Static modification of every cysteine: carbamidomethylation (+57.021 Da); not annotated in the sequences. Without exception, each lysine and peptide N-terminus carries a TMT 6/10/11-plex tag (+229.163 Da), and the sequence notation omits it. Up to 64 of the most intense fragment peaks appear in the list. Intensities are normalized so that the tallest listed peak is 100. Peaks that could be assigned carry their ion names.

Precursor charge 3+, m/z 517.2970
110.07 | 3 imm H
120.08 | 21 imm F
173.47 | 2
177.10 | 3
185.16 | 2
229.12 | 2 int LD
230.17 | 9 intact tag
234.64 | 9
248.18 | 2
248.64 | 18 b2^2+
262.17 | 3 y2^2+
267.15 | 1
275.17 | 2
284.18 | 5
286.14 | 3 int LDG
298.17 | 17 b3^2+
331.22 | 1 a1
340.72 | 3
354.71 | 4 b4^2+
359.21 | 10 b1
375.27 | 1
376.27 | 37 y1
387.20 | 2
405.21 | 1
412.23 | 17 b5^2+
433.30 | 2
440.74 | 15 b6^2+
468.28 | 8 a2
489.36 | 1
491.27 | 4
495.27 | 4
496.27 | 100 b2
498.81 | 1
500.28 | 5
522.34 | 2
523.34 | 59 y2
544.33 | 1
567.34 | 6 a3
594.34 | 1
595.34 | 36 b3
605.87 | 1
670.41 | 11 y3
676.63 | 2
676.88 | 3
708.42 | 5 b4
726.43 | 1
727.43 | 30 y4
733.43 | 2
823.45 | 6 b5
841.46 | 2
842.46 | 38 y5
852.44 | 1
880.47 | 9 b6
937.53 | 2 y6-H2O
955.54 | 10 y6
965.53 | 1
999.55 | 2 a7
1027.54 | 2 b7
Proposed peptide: EHVLDGFFK (99%)
Modified residues: only the fixed ones
Elemental formula: C68[13C]8H114N14[15N]2O18
Calculated monoisotopic mass: 1548.8706 Da
Precursor mass error: -0.9 ppm
From protein: TOG domain-containing protein (CTHT_0003510, G0RZM7)
Order taken from the database: none

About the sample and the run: The origin of the sample is Thermochaetoides thermophila. Sample conditions: strain: CGMCC 3.17990; material: mycelium; medium: CCM medium; time: 3 days growth; temperature: 30, 50 and 55 °C mixed in one TMT set; fraction: 7. Cleaved with trypsin. Fragmentation by HCD; spectra measured on Q Exactive Plus.